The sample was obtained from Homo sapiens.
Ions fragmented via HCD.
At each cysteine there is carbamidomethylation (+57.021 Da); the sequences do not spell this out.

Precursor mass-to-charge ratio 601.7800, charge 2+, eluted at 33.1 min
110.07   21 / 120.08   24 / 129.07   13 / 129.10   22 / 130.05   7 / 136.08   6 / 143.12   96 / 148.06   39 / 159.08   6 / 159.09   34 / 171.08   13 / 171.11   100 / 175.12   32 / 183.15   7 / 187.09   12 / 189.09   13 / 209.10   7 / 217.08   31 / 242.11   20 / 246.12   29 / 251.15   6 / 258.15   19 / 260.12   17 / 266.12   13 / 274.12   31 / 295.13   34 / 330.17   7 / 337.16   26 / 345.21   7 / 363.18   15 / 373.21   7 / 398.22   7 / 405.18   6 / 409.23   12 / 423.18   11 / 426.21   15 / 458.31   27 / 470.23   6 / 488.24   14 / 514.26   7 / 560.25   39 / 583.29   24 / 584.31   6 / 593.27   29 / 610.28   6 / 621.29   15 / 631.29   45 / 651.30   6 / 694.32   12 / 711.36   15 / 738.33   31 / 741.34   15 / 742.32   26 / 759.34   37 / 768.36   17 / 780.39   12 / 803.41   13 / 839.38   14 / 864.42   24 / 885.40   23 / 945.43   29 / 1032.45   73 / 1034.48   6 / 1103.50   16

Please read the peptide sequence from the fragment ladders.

With a charge of 2+, the precursor at m/z 601.7800 amounts to 1201.545 Da as a neutral molecule.

y ions: C-terminus first, starting mass water plus a proton (19.018):
y1 148.06: +129.04 = E
y2 295.13: +147.07 = F
y3 423.18: +128.05 = Q
y4 560.25: +137.07 = H
y5 631.29: +71.04 = A
y6 759.34: +128.05 = Q
y7 945.43: +186.09 = W
y8 1032.45: +87.02 = S
y9 1103.50: +71.05 = A
From the final y ion to the full peptide (MH+): 99.05 = V

Here is the b series, read from the N-terminus and starting from a proton (1.007):
b2 171.11: +170.10 = a gap that could be A + V, or G + L/I
b3 258.15: +87.04 = S
b ion 780.39: +522.24 = a gap of unknown composition
End of the b ladder to MH+ - H2O: 404.15 = a gap of unknown composition

The peptide matched here is VASWQAHQFE; its mass is calculated as 1201.552 Da.

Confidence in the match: firm
Annotated peaks:
* 148.06 = y1
* 295.13 = y2
* 423.18 = y3
* 560.25 = y4
* 631.29 = y5
* 759.34 = y6
* 945.43 = y7
* 1032.45 = y8
* 1103.50 = y9
* 171.11 = b2
* 258.15 = b3
* 780.39 = b7
* 130.05 = y1-H2O
* 405.18 = y3-H2O
* 741.34 = y6-H2O
* 742.32 = y6-NH3
* 426.21 = b4-H2O
* 143.12 = a2
* 593.27 = precursor-NH3^2
* 159.08 = internal AS
* 209.10 = internal AH
* 246.12 = internal SW-CO
* 266.12 = internal HQ
* 274.12 = internal SW
* 337.16 = internal QAH
* 110.07 = immonium H
* 120.08 = immonium F
* 159.09 = immonium W